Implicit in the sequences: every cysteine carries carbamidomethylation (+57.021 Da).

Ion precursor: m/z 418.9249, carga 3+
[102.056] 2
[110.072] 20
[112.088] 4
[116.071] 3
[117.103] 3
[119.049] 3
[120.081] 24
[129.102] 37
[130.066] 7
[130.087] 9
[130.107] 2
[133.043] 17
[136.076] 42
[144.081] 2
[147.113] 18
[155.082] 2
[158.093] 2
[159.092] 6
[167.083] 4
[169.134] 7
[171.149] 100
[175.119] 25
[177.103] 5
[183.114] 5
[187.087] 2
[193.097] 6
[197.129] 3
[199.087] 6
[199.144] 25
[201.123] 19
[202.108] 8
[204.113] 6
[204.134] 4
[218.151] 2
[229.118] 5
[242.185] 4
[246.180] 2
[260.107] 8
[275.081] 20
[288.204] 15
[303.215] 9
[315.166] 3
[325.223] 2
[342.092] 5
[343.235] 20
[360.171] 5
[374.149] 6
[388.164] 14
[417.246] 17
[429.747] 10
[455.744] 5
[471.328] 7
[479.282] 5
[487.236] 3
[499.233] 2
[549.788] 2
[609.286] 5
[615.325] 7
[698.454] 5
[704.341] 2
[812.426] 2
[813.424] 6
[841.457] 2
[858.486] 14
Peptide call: VVVVCNLKPVK
Chance of being right: 99%
Calculated mass: 1253.7530 Da
Error: -0.1 ppm
Explained intensity: 46%
Cleavages seen: 8 of 10
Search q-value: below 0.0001
Species: Neurospora crassa
Measured neutral mass: 1253.753 Da
Residues whose order the peaks leave open: N6-L7
Explained peaks:
a2	171.149
y1-H2O	129.102
b2	199.144
y3	343.235
y1	147.113
C(cam) immonium	133.043
y7	858.486
internal-CNL	388.164
y7(2+)	429.747
y1-NH3	130.087
y4	471.328
internal-VCN	374.149
y8(2+)	479.282
y6	698.454
internal-VCNL	487.236
y1-H2O iso1	130.107
y3-H2O	325.223
y7-NH3	841.457
y2	246.180

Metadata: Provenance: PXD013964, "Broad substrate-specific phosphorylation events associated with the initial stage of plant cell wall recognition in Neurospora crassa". Sample source (organism): Neurospora crassa. Conditions of this sample: strain: FGSC 2489; genotype: wild type; medium: Vogel's salts, pre-grown on 2% sucrose; treatment: D-galacturonic acid + L-rhamnose; dose: 1 mM each; time: 2 minute. Cleavage enzyme: trypsin. What were the spectra measured on? Q Exactive.